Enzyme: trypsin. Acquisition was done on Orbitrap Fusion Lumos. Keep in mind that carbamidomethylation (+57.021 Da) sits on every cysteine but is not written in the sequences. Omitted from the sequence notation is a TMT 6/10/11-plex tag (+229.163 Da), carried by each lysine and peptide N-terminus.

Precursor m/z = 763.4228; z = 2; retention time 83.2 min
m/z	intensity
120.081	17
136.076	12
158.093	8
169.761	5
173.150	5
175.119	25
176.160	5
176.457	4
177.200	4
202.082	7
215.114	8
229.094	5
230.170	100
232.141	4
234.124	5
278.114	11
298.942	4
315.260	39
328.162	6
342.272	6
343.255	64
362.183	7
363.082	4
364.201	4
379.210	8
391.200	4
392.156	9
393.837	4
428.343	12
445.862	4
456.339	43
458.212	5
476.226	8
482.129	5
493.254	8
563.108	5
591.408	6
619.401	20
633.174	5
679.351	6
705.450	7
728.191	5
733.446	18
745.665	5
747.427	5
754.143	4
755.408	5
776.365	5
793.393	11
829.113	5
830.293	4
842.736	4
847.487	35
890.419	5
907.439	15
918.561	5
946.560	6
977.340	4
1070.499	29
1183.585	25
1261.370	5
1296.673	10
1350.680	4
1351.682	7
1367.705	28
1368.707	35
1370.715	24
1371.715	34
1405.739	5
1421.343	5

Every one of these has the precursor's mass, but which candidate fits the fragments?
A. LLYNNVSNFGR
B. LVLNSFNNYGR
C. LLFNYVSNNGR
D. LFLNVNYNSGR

The answer is A. In terms of matched b and y ions, the counts are 15 for A, 4 for B, 6 for C and 4 for D.

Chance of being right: 0.99
Interpreted peaks:
120.081  F immonium
136.076  Y immonium
158.093  y_1-NH3
175.119  y_1
202.082  SN internal
215.114  y_2-NH3
229.094  NN internal
230.170  tag ion
232.141  y_2
278.114  YN internal
315.260  a_1
328.162  NNV internal
343.255  b_1
362.183  y_3-NH3
379.210  y_3
391.200  LYN internal
392.156  YNN internal
428.343  a_2
456.339  b_2
476.226  y_4-NH3
493.254  y_4
591.408  a_3
619.401  b_3
679.351  y_6
705.450  a_4
733.446  b_4
776.365  y_7-NH3
793.393  y_7
847.487  b_5
890.419  y_8-NH3
907.439  y_8
918.561  a_6
946.560  b_6
1070.499  y_9
1183.585  y_10